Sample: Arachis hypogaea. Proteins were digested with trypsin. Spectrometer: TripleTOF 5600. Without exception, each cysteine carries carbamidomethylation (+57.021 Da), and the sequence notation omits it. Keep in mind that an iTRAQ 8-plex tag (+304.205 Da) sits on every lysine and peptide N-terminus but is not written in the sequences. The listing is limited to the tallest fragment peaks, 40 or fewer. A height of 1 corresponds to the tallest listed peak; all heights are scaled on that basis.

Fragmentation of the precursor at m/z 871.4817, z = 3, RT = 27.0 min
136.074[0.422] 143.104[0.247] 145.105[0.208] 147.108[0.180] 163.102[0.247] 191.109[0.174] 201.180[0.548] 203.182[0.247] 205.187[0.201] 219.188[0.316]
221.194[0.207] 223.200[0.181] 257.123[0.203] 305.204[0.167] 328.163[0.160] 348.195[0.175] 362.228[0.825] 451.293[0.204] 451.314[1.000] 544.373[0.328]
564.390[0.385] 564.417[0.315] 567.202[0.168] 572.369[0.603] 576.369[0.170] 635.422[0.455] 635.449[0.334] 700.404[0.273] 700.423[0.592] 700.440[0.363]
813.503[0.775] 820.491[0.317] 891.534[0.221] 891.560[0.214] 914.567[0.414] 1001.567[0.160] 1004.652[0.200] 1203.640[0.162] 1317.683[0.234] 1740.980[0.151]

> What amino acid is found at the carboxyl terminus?
The residue is lysine (K).

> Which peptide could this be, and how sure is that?
GPIQLTSN(deam)SNYQLAGQAIK (0.85) / GPIQLTSNSN(deam)YQLAGQAIK (0.10)
The fragments leave the site open.

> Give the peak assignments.
451.31 = y1 +K | 564.39 = y2 +I | 635.45 = y3 +A | 891.56 = y6 +AGQ | 1004.65 = y7 +L | 362.23 = b1 +G | 572.37 = b3 +PI | 700.42 = b4 +Q | 813.50 = b5 +L | 914.57 = b6 +T | 1001.57 = b7 +S | 1203.64 = b9 +N(deam)S | 1317.68 = b10 +N | 544.37 = a3 | 257.12 = internal AGQ | 136.07 = immonium Y

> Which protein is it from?
Chitinase (Class II) (chi2;2, Q42515), residues 137 to 155.

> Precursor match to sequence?
Compared with the calculated m/z (871.4883), the error amounts to -7.6 ppm.

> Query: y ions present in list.
y1, y2, y3, y6 and y7.